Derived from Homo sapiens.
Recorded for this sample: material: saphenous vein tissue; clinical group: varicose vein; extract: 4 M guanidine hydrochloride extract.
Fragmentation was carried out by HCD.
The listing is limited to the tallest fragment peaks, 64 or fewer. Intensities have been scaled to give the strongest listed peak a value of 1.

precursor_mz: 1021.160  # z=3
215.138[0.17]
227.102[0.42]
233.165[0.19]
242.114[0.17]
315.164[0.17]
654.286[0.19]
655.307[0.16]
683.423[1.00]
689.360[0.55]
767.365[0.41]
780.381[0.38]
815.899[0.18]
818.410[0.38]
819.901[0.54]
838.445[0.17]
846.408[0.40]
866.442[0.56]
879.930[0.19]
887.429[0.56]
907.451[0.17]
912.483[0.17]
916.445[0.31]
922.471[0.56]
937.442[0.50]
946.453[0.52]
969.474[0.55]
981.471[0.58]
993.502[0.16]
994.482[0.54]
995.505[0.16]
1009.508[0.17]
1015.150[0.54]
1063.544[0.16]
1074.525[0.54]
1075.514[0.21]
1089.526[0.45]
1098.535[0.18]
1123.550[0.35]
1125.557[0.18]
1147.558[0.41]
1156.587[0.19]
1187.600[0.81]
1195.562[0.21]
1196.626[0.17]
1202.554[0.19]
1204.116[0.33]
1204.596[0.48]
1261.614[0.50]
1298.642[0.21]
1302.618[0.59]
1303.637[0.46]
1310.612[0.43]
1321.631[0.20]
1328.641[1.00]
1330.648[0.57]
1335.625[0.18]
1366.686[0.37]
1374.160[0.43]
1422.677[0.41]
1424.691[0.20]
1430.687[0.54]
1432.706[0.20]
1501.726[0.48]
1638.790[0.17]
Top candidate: SNLSHDLVQEAIDHAQDLQQEANELSR isolated at M+1 [0.90]
Elemental formula: C126H202N40O49
Theoretical neutral mass: 3059.4544 Da
Explained intensity: 53%
Cleavages seen: 16 of 26
Protein's organism: Homo sapiens
Neutral mass: 3060.458 Da (M+1 peak)
Order not fixed by the main ion series: S1-L3, S4-H5, A11-D13, A22-R27
Annotation:
1187.600  y10
1302.618  y11
866.442  b8
689.360  y6
969.474  y17++
1430.687  y12
819.901  y14++
1074.525  y9
1015.150  prec-NH3+++
994.482  b9
946.453  y8
1261.614  y22++
937.442  b17++
1501.726  y13
1089.526  y19-NH3++
767.365  b7
1147.558  y20++
1422.677  b13
818.410  y7
780.381  b14++
1123.550  b10
1204.116  y21++
1195.562  y21-NH3++
1321.631  y23-NH3++
879.930  b16++
654.286  b6
815.899  b15++
1638.790  y14
838.445  a8
315.164  b3